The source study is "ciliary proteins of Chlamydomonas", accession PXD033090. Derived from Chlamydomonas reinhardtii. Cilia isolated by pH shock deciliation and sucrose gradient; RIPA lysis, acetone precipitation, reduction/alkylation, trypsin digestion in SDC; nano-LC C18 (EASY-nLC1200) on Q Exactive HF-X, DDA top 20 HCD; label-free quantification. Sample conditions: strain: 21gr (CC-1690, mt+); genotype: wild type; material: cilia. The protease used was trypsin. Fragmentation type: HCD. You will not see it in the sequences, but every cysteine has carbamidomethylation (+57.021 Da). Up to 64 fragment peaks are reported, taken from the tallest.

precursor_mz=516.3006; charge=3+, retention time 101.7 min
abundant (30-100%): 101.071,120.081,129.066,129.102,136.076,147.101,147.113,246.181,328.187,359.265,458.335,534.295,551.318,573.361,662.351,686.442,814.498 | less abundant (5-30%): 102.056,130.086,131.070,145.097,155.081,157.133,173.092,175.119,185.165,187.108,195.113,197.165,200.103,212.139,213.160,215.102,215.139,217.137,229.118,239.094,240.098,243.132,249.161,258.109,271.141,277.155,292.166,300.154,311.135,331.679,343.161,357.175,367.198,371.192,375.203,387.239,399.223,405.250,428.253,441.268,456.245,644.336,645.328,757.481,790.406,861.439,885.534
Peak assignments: {"imm. Q": 101.07, "imm. E": 102.06, "int(AG)": 129.07, "y1-H2O": 129.10, "y1-NH3": 130.09, "imm. Y": 136.08, "y1": 147.11, "int(VL-CO)": 185.17, "int(DV-CO)": 187.11, "int(QA)": 200.10, "int(VL)": 213.16, "int(DV)": 215.10, "int(LE-CO)": 215.14, "int(ID)": 229.12, "int(EQ-H2O)": 240.10, "int(LE)": 243.13, "y2": 246.18, "int(YL-CO)": 249.16, "int(EQ)": 258.11, "int(YL)": 277.16, "b2": 292.17, "int(AID)": 300.15, "int(IDV)": 328.19, "b5^2": 331.68, "int(GAID)": 357.18, "y3": 359.27, "b6^2": 367.20, "int(LEQ)": 371.19, "b3-H2O": 387.24, "int(AIDV)": 399.22, "b3": 405.25, "int(IDVL)": 441.27, "y4": 458.34, "b4": 534.30, "y5": 573.36, "b5-H2O": 644.34, "b5-NH3": 645.33, "b5": 662.35, "y6": 686.44, "y7": 757.48, "b7": 790.41, "y8": 814.50, "b8": 861.44, "y9": 885.53}
Likeliest peptide: KYLEQAGAIDVLVK 99%
Modified residues: none
Formula: C71H119N17O21
Intensity explained: 77%
Bond coverage: 12 of 13
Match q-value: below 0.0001
Taxon: Chlamydomonas reinhardtii
Order not shown by the fragments: K1-Y2